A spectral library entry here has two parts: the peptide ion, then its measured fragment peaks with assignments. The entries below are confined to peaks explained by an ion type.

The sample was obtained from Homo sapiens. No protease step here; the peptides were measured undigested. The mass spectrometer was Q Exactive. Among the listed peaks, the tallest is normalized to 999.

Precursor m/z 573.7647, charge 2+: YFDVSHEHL
136.076 823 immonium Y
263.103 40 internal FD
267.109 49 internal HE
269.161 153 y2
283.144 777 a2
311.139 135 b2
354.141 47 internal SHE
380.194 40 y3-H2O
398.204 78 y3
426.165 240 b3
439.194 48 internal DVSH
491.199 42 internal SHEH
535.262 122 y4
604.283 35 y5-H2O
622.294 372 y5
721.359 258 y6
818.377 88 y7-H2O
836.389 999 y7
878.366 34 b7
965.452 46 y8-H2O
983.456 571 y8
987.430 82 a8
1015.426 48 b8
Certainty: 99%

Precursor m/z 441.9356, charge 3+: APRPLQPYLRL
132.102 36 y1
141.103 20 a2
233.130 28 internal PY-CO
261.125 22 internal PY
288.206 21 y2
325.198 23 b3
401.286 72 y3
464.301 22 internal PRPL
507.341 225 a5
535.336 366 b5
564.352 140 y4
592.359 124 internal PRPLQ
626.884 28 y10^2+
635.403 27 a6
644.383 35 y5-NH3
661.404 999 y5
663.398 246 b6
772.440 30 y6-NH3
1138.677 40 y9-NH3
1235.728 171 y10-NH3
Certainty: 99%

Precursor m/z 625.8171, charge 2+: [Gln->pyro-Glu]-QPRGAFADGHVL
132.102 26 y1
167.093 29 internal GH-CO
195.088 27 internal GH
231.170 32 y2
237.134 14 internal HV
294.155 24 internal GHV
368.229 10 y3
425.251 19 y4
551.264 11 b11-H2O^2+
640.321 23 b6
711.351 17 b7
826.382 212 b8
883.404 700 b9
992.470 792 a10
1020.459 999 b10
1091.538 59 a11
1119.533 220 b11
1250.621 411 prec
Certainty: 99%